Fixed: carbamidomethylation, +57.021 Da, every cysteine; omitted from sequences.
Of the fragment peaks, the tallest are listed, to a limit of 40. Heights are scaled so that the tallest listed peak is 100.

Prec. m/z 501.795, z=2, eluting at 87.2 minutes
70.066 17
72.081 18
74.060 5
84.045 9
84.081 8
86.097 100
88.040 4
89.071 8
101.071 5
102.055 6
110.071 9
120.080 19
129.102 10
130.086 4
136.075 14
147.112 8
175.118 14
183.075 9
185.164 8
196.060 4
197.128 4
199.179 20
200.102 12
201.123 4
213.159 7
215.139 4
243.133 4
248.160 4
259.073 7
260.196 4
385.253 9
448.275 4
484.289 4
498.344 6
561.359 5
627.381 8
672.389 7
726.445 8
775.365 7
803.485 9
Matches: {"AQLELSLTK": 0.99}
Mods: none
Molecular formula: C44H79N11O15
Theoretical neutral mass: 1001.5757 Da
Bonds covered: 5 of 8
Stretches of unproven order: A1-Q2, L3-E4, S6-L7
Peak annotations:
74.060  imm. T
84.045  imm. E-H2O
84.081  imm. K-NH3
86.097  imm. L/I
101.071  imm. Q
102.055  imm. E
129.102  y1-H2O
130.086  y1-NH3
147.112  y1
183.075  b2-NH3
200.102  b2
248.160  y2
448.275  y4
561.359  y5
672.389  y6-H2O
803.485  y7

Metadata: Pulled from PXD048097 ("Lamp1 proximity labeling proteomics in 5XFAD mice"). The biological source of the sample is Mus musculus. Conditions of this sample: treatment: proximity labeling with Lamp1 bait. Proteins were digested with trypsin. Fragment spectra were generated by HCD and measured on Q Exactive.